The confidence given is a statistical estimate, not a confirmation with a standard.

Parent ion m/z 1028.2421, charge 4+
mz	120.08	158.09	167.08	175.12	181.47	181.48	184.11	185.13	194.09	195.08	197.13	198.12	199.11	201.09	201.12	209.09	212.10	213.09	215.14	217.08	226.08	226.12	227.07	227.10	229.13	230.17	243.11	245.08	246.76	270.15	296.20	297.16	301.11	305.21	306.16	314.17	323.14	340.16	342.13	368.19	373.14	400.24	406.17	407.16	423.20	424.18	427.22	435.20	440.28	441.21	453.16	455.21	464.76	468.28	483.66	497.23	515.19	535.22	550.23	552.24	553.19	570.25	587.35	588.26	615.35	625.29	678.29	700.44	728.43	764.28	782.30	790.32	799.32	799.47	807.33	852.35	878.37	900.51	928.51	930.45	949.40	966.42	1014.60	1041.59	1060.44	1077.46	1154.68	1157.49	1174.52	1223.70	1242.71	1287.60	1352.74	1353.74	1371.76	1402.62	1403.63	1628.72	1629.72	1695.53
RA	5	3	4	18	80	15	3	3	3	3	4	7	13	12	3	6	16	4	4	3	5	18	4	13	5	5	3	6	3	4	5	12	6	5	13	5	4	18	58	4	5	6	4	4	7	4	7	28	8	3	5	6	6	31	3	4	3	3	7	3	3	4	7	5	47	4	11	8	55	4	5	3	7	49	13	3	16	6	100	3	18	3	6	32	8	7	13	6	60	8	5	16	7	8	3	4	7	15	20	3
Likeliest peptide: [TMTpro]-YFLAELLSEPNQTENDALEPEDLPQAAEQDEMR (0.99)
Modifications: a TMTpro tag on the N-terminus | Elemental formula: C171[13C]7H274N42[15N]2O65S | Theoretical neutral mass: 4108.9384 Da | Matched intensity: 78% | Taxon: Mus musculus | Observed mass: 4108.939 Da
Matched peaks: 120.08 imm F; 158.09 y1-NH3; 175.12 y1; 184.11 int. PN-CO; 185.13 int. LA; 198.12 int. PQ-CO; 199.11 int. EP-CO; 201.09 int. AE; 201.12 int. LS; 209.09 int. EP-H2O; 212.10 int. PN; 217.08 int. SE; 226.12 int. PQ; 227.07 int. ED-H2O; 227.10 int. EP; 243.11 int. NQ; 245.08 int. ED; 297.16 int. PQA; 301.11 int. NDA; 305.21 whole tag; 306.16 y2; 314.17 int. LAE; 340.16 int. PNQ; 342.13 int. PED; 368.19 int. PQAA; 373.14 int. EQD; 427.22 int. LSEP; 435.20 y3; 440.28 a1; 441.21 int. PNQT; 455.21 int. PEDL; 468.28 b1; 497.23 int. PQAAE; 550.23 y4; 570.25 int. PNQTE; 587.35 a2; 615.35 b2; 625.29 int. PQAAEQ; 678.29 y5; 700.44 a3; 728.43 b3; 799.47 b4; 807.33 y6; 878.37 y7; 900.51 a5; 928.51 b5; 949.40 y8; 1041.59 b6; 1060.44 y9-NH3; 1077.46 y9; 1154.68 b7; 1157.49 y10-NH3; 1174.52 y10; 1223.70 b8-H2O; 1287.60 y11; 1352.74 b9-H2O; 1353.74 b9-H2O iso1; 1402.62 y12; 1403.63 y12 iso1; 1628.72 y14; 1629.72 y14 iso1

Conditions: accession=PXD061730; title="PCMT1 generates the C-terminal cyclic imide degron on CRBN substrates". The study covers Homo sapiens and Mus musculus. Conditions of this sample: run type: fraction series; material: hippocampus; tmt channels: wild type and Crbn knockout mice (4 each); fraction: 4. The digesting enzyme was trypsin. For these measurements the instrument was Orbitrap Eclipse and fragmentation was done by HCD.